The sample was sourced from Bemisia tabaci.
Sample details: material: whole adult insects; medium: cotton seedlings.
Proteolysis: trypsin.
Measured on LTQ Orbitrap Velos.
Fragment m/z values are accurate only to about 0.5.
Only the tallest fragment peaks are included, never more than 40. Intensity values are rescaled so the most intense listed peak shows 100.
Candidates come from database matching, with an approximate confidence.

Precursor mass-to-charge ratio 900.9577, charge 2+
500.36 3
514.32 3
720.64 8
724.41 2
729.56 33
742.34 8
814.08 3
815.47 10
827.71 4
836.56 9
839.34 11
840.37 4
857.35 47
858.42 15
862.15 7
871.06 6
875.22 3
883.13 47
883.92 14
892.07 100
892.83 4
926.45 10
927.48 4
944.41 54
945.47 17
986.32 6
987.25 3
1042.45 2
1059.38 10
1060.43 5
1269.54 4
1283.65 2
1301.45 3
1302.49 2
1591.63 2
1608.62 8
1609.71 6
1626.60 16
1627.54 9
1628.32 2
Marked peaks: 500.36: b4, 514.32: y4-H2O, 724.41: b6-H2O, 729.56: y12^2, 742.34: b6, 815.47: y7, 836.56: y14^2, 839.34: b7-H2O, 857.35: b7, 858.42: b7 iso1, 892.07: prec-H2O^2, 926.45: y8-H2O, 944.41: y8, 945.47: y8 iso1, 986.32: b8, 987.25: b8 iso1, 1042.45: y9-NH3, 1059.38: y9, 1060.43: y9 iso1, 1269.54: b11, 1283.65: y11-H2O, 1301.45: y11, 1302.49: y11 iso1, 1608.62: b14-H2O, 1626.60: b14, 1627.54: b14 iso1
Suggested sequence: EVDRLEDELGLNKDR 0.99
Modifications: none | Chemical formula: C74H125N23O29 | Calculated mass: 1799.9014 Da | Precursor mass error: -0.3 ppm | Backbone bonds with an ion: 8 of 14 | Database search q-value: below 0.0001 | From protein: Tropomyosin (BEMITA_LOCUS3839, A0A9P0F0H2) | Neutral mass: 1799.901 Da